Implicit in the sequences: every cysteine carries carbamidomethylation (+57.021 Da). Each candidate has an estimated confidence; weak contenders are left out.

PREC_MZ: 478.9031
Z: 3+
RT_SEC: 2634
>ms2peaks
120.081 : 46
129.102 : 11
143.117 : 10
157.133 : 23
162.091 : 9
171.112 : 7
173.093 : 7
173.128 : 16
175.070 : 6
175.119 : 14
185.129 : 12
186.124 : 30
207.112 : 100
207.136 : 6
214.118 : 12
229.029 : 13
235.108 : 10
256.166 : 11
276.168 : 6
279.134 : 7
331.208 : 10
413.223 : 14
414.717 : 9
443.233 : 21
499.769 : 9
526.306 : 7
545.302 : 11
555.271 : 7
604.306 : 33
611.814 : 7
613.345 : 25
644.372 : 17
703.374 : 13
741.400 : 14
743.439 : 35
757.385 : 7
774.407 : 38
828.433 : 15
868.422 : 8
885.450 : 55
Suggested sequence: SFDSLGSQSLHTR
Confidence: 0.99
Modifications: none | Elemental formula: C60H95N19O22 | Precursor error: -1.7 ppm | Matched intensity: 52% | Backbone bonds with an ion: 10 of 12 | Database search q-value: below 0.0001 | Protein match: Rho guanine nucleotide exchange factor 7 (ARHGEF7, Q14155) | Residues: 153-165 | Observed mass: 1433.687 Da | Order not shown by the fragments: S1-F2, D3-S4
Ions assigned: y1 +R at 175.119 | y2 +T at 276.168 | y3 +H at 413.223 | y3(2+) at 207.112 | y4 +L at 526.306 | y5 +S at 613.345 | y6 +Q at 741.400 | y7 +S at 828.433 | y7(2+) at 414.717 | y8 +G at 885.450 | y8(2+) at 443.233 | y9(2+) +L at 499.769 | b2 +SF at 235.108 | y8-NH3 at 868.422 | int LG-CO at 143.117 | int LG at 171.112 | imm(F) at 120.081
Looks chimeric with: NVVVVDGVR (2+, m/z 478.78): b2 at 214.118 | y3 at 331.208 | y5 at 545.302 | y6 at 644.372 | y7 at 743.439

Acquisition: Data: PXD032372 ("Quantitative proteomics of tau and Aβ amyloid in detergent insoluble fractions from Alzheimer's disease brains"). The analysed material came from Homo sapiens. Cleaved with trypsin. Fragmentation: HCD; instrument: Orbitrap Eclipse.